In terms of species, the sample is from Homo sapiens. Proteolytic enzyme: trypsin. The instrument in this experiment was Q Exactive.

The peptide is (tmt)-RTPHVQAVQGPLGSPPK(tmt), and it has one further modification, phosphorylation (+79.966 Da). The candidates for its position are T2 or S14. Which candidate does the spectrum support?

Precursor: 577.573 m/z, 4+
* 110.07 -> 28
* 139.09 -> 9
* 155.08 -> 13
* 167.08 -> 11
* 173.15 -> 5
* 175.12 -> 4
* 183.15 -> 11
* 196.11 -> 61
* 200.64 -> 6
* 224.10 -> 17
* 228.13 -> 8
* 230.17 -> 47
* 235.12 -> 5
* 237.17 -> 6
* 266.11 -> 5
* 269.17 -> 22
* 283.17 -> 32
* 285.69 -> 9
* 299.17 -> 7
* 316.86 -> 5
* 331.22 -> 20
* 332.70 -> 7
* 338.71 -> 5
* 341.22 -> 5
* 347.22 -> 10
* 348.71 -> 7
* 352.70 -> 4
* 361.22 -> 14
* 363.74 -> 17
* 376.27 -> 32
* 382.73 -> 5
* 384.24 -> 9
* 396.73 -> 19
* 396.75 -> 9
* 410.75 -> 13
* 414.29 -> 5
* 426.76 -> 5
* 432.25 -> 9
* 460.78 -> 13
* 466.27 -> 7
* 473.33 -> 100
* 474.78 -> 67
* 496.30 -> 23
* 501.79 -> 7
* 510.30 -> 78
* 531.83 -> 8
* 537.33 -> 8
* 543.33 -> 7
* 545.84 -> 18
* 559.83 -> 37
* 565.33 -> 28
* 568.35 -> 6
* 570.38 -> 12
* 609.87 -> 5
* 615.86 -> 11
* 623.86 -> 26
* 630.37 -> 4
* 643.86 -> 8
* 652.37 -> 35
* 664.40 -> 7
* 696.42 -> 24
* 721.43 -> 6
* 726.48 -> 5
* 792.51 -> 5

It sits on S14: (tmt)-RTPHVQAVQGPLGS(ph)PPK(tmt). With the modification on S14 there is a fit to b6^2 at 474.78, b7^2 at 510.30 and b8^2 at 559.83; with it on T2 there is not.

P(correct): 99%
Assignments: immonium H = 110.07, internal GP = 155.08, internal VQ = 228.13, intact tag = 230.17, internal PH = 235.12, y2^2 = 237.17, y3^2 = 285.69, internal VQA = 299.17, b6^3 = 316.86, y5-H3PO4^2 = 348.71, b4-NH3^2 = 352.70, b4^2 = 361.22, y1 = 376.27, b5^2 = 410.75, b6-NH3^2 = 466.27, y2 = 473.33, b6^2 = 474.78, b7-NH3^2 = 501.79, b7^2 = 510.30, b8^2 = 559.83, y3 = 570.38, b9^2 = 623.86, b10-NH3^2 = 643.86, b10^2 = 652.37, y5-H3PO4 = 696.42, b4 = 721.43